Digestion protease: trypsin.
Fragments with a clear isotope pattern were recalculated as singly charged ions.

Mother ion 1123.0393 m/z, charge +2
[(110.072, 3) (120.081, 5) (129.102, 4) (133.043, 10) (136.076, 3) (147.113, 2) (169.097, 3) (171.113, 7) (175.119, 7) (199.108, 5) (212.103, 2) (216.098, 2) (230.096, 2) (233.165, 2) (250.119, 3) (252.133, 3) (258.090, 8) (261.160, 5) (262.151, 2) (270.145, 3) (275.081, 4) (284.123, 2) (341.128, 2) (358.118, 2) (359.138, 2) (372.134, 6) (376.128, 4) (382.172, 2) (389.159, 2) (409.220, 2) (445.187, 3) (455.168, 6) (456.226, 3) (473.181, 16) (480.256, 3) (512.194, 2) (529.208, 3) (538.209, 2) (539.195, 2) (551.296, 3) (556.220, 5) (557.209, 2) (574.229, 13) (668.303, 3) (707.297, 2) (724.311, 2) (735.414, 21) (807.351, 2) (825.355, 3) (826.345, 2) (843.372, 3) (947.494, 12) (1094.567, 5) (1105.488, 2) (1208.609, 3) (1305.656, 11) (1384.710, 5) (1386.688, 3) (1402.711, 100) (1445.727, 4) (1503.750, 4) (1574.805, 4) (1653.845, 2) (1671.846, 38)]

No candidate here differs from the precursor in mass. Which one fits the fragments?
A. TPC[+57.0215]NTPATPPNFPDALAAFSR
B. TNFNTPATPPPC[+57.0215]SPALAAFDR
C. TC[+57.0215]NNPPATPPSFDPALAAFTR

Choice A (TPC[+57.0215]NTPATPPNFPDALAAFSR). For the b and y ions, the match counts are 19 for A, 3 for B and 2 for C.

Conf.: very high
Peak identities: 120.081 imm. F, 133.043 imm. C(cam), 169.097 internal PA, 171.113 a2, 175.119 y1, 199.108 b2, 212.103 internal PN, 216.098 internal NT, 230.096 internal PC[+57.0215]-28, 252.133 internal TPA-18, 258.090 internal PC[+57.0215], 262.151 y2, 270.145 internal TPA, 275.081 internal C[+57.0215]N, 284.123 internal PDA, 341.128 b3-18, 358.118 internal C[+57.0215]NT-18, 359.138 b3, 372.134 internal PC[+57.0215]N, 376.128 internal C[+57.0215]NT, 409.220 y3, 445.187 a4, 455.168 b4-18, 456.226 internal PPNF, 473.181 b4, 480.256 y4, 551.296 y5, 556.220 b5-18, 557.209 b5-17, 574.229 b5, 668.303 internal PPNFPD, 724.311 b7-18, 735.414 y7, 825.355 b8-18, 826.345 b8-17, 843.372 b8, 947.494 y9, 1094.567 y10, 1208.609 y11, 1305.656 y12, 1384.710 y13-18, 1402.711 y13, 1503.750 y14, 1574.805 y15, 1653.845 y16-18, 1671.846 y16